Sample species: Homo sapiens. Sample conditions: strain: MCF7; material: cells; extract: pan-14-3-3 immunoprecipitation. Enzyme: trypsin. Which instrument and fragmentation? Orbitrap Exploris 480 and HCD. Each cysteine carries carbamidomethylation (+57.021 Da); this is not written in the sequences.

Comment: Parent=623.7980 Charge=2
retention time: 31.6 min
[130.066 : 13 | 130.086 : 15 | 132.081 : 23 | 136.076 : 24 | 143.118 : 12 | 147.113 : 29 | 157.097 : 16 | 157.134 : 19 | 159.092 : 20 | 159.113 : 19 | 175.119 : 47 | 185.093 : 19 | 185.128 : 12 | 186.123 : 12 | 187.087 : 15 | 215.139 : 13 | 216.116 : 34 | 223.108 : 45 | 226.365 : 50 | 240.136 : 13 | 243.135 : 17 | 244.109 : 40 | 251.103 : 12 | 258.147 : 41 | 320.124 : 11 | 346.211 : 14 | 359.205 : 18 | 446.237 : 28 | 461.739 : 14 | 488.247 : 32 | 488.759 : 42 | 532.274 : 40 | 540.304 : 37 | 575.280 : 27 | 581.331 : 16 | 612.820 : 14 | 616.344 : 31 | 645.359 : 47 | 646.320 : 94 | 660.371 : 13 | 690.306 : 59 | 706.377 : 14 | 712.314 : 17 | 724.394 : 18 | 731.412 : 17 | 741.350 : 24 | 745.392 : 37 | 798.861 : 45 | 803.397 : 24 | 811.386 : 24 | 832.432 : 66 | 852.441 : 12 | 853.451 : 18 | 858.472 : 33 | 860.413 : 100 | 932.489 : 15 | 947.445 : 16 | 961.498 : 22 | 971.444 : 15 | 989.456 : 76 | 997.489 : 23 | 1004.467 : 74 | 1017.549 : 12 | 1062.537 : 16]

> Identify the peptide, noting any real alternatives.
SGIEGLDESPSR 99%

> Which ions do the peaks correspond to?
860.413 y8+ | 989.456 y9+ | 690.306 y6+ | 175.119 y1+ | 258.147 b3+ | 446.237 y4+ | 575.280 y5+ | 803.397 y7+ | 359.205 y3+ | 971.444 y9-H2O+ | 240.136 b3-H2O+

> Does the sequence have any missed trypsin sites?
Missed cleavages: none.

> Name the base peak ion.
The signal at m/z 860.413 corresponds to y8+, namely the last 8 residues (GLDESPSR), charge 1+.